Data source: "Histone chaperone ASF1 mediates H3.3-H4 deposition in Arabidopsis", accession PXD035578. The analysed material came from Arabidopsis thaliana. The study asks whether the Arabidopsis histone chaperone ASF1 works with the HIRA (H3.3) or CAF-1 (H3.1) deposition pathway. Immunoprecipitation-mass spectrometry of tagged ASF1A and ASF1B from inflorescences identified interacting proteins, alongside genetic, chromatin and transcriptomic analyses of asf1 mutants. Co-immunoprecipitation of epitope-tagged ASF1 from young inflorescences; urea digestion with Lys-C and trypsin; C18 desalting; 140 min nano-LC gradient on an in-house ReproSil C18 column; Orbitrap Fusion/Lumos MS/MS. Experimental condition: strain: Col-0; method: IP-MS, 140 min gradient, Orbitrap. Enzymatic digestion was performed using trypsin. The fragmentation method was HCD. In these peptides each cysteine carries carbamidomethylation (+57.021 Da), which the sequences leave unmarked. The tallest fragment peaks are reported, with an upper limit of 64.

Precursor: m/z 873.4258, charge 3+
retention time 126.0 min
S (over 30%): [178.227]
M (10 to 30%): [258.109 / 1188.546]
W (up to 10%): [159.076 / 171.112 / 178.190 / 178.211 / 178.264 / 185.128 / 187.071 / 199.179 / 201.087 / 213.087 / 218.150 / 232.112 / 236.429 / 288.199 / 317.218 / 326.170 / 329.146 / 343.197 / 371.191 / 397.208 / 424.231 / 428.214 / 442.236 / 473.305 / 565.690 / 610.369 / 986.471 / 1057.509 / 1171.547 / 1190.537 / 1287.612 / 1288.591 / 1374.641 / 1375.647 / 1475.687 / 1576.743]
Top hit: GEAIAVGIAEMTTSVMATCDHGVVAK (confidence 99%)
Chemical formula: C109H184N30O38S3; Theoretical neutral mass: 2617.2550 Da; Precursor error: +0.2 ppm; Bond coverage: 15 of 25; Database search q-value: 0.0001; Precursor neutral mass: 2617.256 Da
Matched peaks:
| m/z | ion |
|---|---|
| 258.11 | b3 |
| 1188.55 | y11 |
| 1057.51 | y10 |
| 187.07 | b2 |
| 610.37 | y6 |
| 1375.65 | y13 13C |
| 986.47 | y9 |
| 1475.69 | y14 |
| 1374.64 | y13 |
| 371.19 | b4 |
| 1287.61 | y12 |
| 1576.74 | y15 |
| 473.31 | y5 |
| 159.08 | a2 |
| 218.15 | y2 |
| 343.20 | a4 |
| 442.24 | b5 |
| 317.22 | y3 |